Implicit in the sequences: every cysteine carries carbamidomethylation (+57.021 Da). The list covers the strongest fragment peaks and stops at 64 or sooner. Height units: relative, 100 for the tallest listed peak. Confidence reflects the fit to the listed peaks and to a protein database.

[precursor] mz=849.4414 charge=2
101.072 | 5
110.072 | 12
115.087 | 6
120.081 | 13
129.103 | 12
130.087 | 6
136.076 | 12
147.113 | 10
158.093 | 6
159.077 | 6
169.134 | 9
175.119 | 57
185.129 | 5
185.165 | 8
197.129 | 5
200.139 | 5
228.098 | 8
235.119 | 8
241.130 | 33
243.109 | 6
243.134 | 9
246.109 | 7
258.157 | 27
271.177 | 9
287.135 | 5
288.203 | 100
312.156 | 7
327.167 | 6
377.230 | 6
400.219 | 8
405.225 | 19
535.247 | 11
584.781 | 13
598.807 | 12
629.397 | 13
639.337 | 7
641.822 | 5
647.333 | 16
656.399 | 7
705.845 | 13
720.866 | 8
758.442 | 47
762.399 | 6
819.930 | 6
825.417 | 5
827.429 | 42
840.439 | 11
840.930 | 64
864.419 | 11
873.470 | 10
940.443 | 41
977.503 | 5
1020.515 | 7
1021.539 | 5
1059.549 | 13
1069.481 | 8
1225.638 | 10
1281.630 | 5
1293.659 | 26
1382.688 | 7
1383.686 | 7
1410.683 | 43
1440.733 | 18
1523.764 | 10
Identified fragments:
175.119 y1+ +R
288.203 y2+ +L
629.397 y5+ +VLE
758.442 y6+ +E
873.470 y7+ +D
1059.549 y8+ +W
598.807 y9++ +H
1293.659 y10+ +P
647.333 y10++
1440.733 y11+ +F
720.866 y11++
258.157 b2+ +TR
405.225 b3+ +F
639.337 b5+ +PH
825.417 b6+ +W
940.443 b7+ +D
1069.481 b8+ +E
535.247 b8++
584.781 b9++ +V
1281.630 b10+ +L
1410.683 b11+ +E
705.845 b11++
1523.764 b12+ +L
158.093 y1-NH3+
271.177 y2-NH3+
400.219 y3-NH3+
241.130 b2-NH3+
377.230 a3+
1382.688 a11+
840.439 parent-H2O++
840.930 parent-NH3++
235.119 internal PH
243.134 internal LE
110.072 H immonium
120.081 F immonium
1383.686 a11+ isotope
Likeliest peptide: TRFPHWDEVLELR (confident)
Formula: C78H116N22O21 | Share of listed intensity explained: 76% | Bond coverage: 11 of 12 | Protein: RasGAP-activating-like protein 1 (RASAL1, O95294) | Location: 175-187 | Organism: Homo sapiens | Neutral mass: 1696.868 Da | Order not fixed by the main ion series: T1-R2

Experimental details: The biological material was derived from Homo sapiens. The sample: material: kidney tissue; method: LC-MS/MS, Q Exactive HF. The sample was digested using trypsin. Frag. method: HCD.